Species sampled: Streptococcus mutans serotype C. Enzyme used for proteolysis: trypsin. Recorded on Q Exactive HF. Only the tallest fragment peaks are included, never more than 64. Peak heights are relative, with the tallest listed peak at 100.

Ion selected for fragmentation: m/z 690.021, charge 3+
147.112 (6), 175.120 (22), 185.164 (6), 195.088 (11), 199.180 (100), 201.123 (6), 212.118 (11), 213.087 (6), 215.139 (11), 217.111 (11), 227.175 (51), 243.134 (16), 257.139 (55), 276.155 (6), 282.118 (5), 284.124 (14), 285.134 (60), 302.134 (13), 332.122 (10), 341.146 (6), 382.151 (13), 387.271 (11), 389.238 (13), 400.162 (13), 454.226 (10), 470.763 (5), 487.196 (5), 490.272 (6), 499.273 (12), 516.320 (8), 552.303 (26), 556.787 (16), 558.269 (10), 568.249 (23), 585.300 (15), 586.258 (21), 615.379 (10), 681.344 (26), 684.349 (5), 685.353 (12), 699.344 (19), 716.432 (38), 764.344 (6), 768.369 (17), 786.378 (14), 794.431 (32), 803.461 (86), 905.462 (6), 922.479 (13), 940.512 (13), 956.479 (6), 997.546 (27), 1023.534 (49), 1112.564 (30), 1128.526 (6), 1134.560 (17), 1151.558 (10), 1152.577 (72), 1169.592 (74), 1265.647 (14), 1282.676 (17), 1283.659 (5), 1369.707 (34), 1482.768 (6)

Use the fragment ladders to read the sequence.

The precursor m/z of 690.021 at charge 3+ translates to a neutral mass of 2067.041 Da.

From the C-terminus, the y series, with water plus one proton (19.018) as its origin:
y1 175.120: +156.102 = R
y3 387.271: +212.151 = a mass that would fit L/I + V
y4 516.320: +129.049 = E
y5 615.379: +99.059 = V
y6 716.432: +101.053 = T
y7 803.461: +87.029 = S
y8 940.512: +137.051 = H
y9 997.546: +57.034 = G
y10 1112.564: +115.018 = a mass that would fit D
y11 1169.592: +57.028 = G
y12 1282.676: +113.084 = L/I
y13 1369.707: +87.031 = S
Last y ion to whole peptide (MH+): 698.34 = an unresolved gap

b series (read from the N-terminus; start 1.007, a proton):
b2 285.134: +284.127 = a mass that would fit F + H
b3 400.162: +115.028 = D
b4 487.196: +87.034 = S
b5 586.258: +99.062 = V
b6 699.344: +113.086 = L/I
b7 786.378: +87.034 = S
b9 956.479: +170.101 = a mass that would fit A + V, or G + L/I
b11 1128.526: +172.047 = a mass that would fit D + G

Putting the steps together: [284.127 Da]DSVLSLG[115.018 Da]GHSTVE[212.151 Da]R. This is not a full sequence. Each L may be isoleucine.

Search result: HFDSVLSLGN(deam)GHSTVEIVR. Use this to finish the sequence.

The gap of 284.127 is HF, calculated 284.127.
The gap of 115.018 is N(deam), calculated 115.027.
The gap of 212.151 is IV, calculated 212.152.
The peptide's calculated mass is 2067.039 Da.

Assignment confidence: 99%
Interpreted peaks: 175.12 is y1; 195.09 is int. GH; 201.12 is int. LS; 215.14 is int. EI-CO; 243.13 is int. EI; 257.14 is a2; 282.12 is int. GHS; 284.12 is int. DSV-H2O; 285.13 is b2; 302.13 is int. DSV; 382.15 is b3-H2O; 387.27 is y3; 400.16 is b3; 470.76 is y8²⁺; 487.20 is b4; 490.27 is y9-H2O²⁺; 499.27 is y9²⁺; 516.32 is y4; 556.79 is y10²⁺; 558.27 is a5; 568.25 is b5-H2O; 585.30 is y11²⁺; 586.26 is b5; 615.38 is y5; 681.34 is b6-H2O; 684.35 is prec-NH3³⁺; 685.35 is y13²⁺; 699.34 is b6; 716.43 is y6; 768.37 is b7-H2O; 786.38 is b7; 803.46 is y7; 940.51 is y8; 956.48 is b9; 997.55 is y9; 1112.56 is y10; 1128.53 is b11; 1151.56 is y11-H2O; 1152.58 is y11-NH3; 1169.59 is y11; 1265.65 is y12-NH3; 1282.68 is y12; 1369.71 is y13; 1482.77 is y14